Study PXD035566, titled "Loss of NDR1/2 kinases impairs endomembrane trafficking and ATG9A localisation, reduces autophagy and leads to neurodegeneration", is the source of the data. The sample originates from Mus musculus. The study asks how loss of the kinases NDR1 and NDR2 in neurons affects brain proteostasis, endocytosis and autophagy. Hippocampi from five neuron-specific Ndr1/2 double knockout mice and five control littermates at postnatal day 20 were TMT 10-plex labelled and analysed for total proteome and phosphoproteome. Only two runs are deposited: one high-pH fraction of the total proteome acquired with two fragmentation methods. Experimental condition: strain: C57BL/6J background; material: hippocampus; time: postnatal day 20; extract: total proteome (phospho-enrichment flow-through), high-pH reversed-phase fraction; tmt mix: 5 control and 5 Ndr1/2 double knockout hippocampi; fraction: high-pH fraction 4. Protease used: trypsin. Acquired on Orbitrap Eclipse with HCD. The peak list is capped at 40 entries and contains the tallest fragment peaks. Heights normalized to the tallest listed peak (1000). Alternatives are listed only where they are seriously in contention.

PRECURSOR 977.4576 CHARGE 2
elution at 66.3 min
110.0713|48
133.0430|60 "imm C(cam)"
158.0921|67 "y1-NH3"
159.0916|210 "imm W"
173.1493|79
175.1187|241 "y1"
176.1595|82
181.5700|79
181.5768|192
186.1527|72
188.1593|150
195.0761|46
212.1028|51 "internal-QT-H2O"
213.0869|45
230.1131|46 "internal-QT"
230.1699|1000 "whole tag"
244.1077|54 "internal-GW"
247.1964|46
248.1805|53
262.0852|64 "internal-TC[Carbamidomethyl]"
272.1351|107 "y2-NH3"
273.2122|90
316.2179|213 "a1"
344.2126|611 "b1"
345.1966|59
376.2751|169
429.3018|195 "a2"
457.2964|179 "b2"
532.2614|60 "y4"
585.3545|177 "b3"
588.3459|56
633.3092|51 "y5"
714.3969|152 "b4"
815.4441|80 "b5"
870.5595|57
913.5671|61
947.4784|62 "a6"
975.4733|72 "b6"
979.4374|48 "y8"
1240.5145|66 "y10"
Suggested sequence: [TMT6plex]-NIQETC[Carbamidomethyl]MSQTGWNR
Assignment confidence: 0.99
Next best: none close
PTMs: a TMT 6/10/11-plex tag on the N-terminus and carbamidomethylation on C6 | Molecular formula: C77[13C]4H129N24[15N]O27S2 | Matched intensity: 74% | Bonds covered: 9 of 13 | Protein match: Glucose-6-phosphate 1-dehydrogenase X (G6pdx, Q00612) | Neutral mass: 1952.901 Da | Order not shown by the fragments: M7-Q9, G11-N13